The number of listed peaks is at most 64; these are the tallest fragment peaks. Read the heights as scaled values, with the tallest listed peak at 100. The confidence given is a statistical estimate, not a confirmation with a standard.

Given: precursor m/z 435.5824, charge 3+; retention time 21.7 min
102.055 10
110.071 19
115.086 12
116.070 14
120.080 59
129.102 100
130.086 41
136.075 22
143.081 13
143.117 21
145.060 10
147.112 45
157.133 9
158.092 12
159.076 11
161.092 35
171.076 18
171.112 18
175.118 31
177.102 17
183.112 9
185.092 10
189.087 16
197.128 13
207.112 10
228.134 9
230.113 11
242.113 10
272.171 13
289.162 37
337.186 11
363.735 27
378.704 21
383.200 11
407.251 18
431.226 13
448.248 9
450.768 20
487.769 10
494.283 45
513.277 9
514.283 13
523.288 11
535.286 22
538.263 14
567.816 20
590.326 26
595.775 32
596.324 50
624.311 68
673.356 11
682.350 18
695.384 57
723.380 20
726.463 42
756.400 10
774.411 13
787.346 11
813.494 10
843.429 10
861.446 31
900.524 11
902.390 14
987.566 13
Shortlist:
1. LGFSSSPTKKPR - 99%
Mods: none | Formula: C58H97N17O17 | Explained intensity: 30% | Bond coverage: 8 of 11 | Protein: AHNAK nucleoprotein 2 (Ahnak2, A0A7N9VR94) | Protein's organism: Mus musculus
Fragment matches: 120.08 [immonium F], 596.32 [y11(2+)], 494.28 [y9(2+)], 726.46 [y6], 175.12 [y1], 363.74 [y6(2+)], 143.12 [a2], 450.77 [y8(2+)], 567.82 [y10(2+)], 171.11 [b2], 407.25 [y7(2+)], 272.17 [y2], 987.57 [y9], 158.09 [y1-NH3], 900.52 [y8], 813.49 [y7]

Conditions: Material from Mus musculus was analysed. Sample conditions: material: keratinocytes; genotype: Cre-inducible TurboID-MAP3K1 transgenic. Proteolysis: trypsin. MS2 spectra: HCD, acquired on Orbitrap Eclipse.